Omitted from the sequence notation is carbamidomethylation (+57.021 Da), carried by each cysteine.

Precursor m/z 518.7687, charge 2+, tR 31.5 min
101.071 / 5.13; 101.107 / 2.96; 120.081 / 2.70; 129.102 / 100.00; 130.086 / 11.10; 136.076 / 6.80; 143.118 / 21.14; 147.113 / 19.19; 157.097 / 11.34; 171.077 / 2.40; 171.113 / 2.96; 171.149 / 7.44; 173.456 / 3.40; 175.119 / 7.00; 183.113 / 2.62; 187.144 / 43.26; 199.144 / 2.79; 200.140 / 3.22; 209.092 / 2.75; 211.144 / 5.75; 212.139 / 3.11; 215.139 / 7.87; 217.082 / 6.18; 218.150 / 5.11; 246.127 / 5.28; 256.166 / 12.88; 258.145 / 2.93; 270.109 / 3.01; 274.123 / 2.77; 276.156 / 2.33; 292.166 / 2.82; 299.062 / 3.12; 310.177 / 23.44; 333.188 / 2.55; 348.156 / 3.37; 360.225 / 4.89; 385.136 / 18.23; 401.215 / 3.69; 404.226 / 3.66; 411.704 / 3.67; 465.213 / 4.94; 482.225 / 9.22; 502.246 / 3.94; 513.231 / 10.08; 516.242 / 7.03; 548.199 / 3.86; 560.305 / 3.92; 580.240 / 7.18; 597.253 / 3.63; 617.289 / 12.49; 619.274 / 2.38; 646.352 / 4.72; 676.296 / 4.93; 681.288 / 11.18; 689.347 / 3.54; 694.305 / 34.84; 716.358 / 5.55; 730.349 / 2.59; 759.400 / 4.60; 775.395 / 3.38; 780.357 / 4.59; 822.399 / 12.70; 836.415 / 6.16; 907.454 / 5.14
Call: TIKPN[+0.9840]GDYK - secure, 99%
Chemical formula: C46H73N11O16 | Precursor error: -0.8 ppm | Source protein: SpoIID/LytB domain protein (HMPREF0397_1364, D5RDS9) | Position in protein: 28-36 | Organism: Fusobacterium nucleatum | Precursor neutral mass: 1035.523 Da | Order taken from the database: T1-I2, G6-D7
Peaks accounted for:
101.071 / 5.13 [unknown]; 101.107 / 2.96 [immonium K]; 120.081 / 2.70 [unknown]; 129.102 / 100.00 [y1-H2O]; 130.086 / 11.10 [y1-NH3]; 136.076 / 6.80 [immonium Y]; 143.118 / 21.14 [unknown]; 147.113 / 19.19 [y1]; 157.097 / 11.34 [unknown]; 171.077 / 2.40 [unknown]; 171.113 / 2.96 [unknown]; 171.149 / 7.44 [unknown]; 173.456 / 3.40 [unknown]; 175.119 / 7.00 [unknown]; 183.113 / 2.62 [unknown]; 187.144 / 43.26 [a2]; 199.144 / 2.79 [unknown]; 200.140 / 3.22 [unknown]; 209.092 / 2.75 [unknown]; 211.144 / 5.75 [unknown]; 212.139 / 3.11 [unknown]; 215.139 / 7.87 [b2]; 217.082 / 6.18 [unknown]; 218.150 / 5.11 [unknown]; 246.127 / 5.28 [unknown]; 256.166 / 12.88 [unknown]; 258.145 / 2.93 [unknown]; 270.109 / 3.01 [int. PN[+0.9840]G]; 274.123 / 2.77 [unknown]; 276.156 / 2.33 [unknown]; 292.166 / 2.82 [y2-H2O]; 299.062 / 3.12 [unknown]; 310.177 / 23.44 [y2]; 333.188 / 2.55 [unknown]; 348.156 / 3.37 [unknown]; 360.225 / 4.89 [unknown]; 385.136 / 18.23 [int. PN[+0.9840]GD]; 401.215 / 3.69 [unknown]; 404.226 / 3.66 [unknown]; 411.704 / 3.67 [y7++]; 465.213 / 4.94 [unknown]; 482.225 / 9.22 [y4]; 502.246 / 3.94 [unknown]; 513.231 / 10.08 [unknown]; 516.242 / 7.03 [unknown]; 548.199 / 3.86 [int. PN[+0.9840]GDY]; 560.305 / 3.92 [unknown]; 580.240 / 7.18 [unknown]; 597.253 / 3.63 [y5]; 617.289 / 12.49 [unknown]; 619.274 / 2.38 [unknown]; 646.352 / 4.72 [unknown]; 676.296 / 4.93 [y6-H2O]; 681.288 / 11.18 [unknown]; 689.347 / 3.54 [unknown]; 694.305 / 34.84 [y6]; 716.358 / 5.55 [unknown]; 730.349 / 2.59 [unknown]; 759.400 / 4.60 [unknown]; 775.395 / 3.38 [unknown]; 780.357 / 4.59 [unknown]; 822.399 / 12.70 [y7]; 836.415 / 6.16 [unknown]; 907.454 / 5.14 [unknown]

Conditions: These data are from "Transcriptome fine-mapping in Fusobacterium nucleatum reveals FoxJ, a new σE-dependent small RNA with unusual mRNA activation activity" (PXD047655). Species: Fusobacterium nucleatum subsp. nucleatum ATCC 23726. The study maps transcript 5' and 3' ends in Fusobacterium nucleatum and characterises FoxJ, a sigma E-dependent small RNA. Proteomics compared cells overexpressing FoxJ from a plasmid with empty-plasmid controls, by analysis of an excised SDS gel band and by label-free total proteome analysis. Experimental condition: strain: ATCC 23726; material: cells; genome: NZ_CP028109.1. Peptides were generated by digestion with trypsin. Spectra were recorded on Orbitrap Fusion using HCD fragmentation.